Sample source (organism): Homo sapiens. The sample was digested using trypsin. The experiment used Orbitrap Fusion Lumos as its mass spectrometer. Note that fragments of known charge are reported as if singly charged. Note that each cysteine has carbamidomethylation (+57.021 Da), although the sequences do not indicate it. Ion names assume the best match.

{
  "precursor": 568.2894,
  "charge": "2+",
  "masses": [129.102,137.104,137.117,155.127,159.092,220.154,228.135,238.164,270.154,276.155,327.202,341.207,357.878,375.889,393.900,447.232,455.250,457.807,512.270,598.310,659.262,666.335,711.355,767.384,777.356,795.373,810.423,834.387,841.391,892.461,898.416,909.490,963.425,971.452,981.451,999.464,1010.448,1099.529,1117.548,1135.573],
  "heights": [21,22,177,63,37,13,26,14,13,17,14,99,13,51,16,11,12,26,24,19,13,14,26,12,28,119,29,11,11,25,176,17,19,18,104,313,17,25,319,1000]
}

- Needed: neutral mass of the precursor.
  That works out to 1134.564 Da: (m/z − 1.00728) × 2.

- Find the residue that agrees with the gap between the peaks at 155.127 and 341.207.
  Measured gap 186.080 versus residue mass 186.079: a match to tryptophan (W).

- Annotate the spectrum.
  155.127 = y1, 341.207 = y2, 598.310 = y4, 841.391 = y6, 898.416 = y7, 999.464 = y8, 238.164 = b2, 666.335 = b6, 795.373 = b7, 981.451 = b8, 137.117 = y1-H2O, 220.154 = b2-H2O, 777.356 = b7-H2O, 767.384 = a7, 1135.573 = parent, 159.092 = W immonium

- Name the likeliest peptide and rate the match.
  #1 K(+8.01)TGNEQEWK(+8.01) 99%

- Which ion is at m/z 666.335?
  Ion b6 is the peak at m/z 666.335: the first 6 residues (KTGNEQ), charge 1+.

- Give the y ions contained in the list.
  y1, y2, y4, y6, y7 and y8.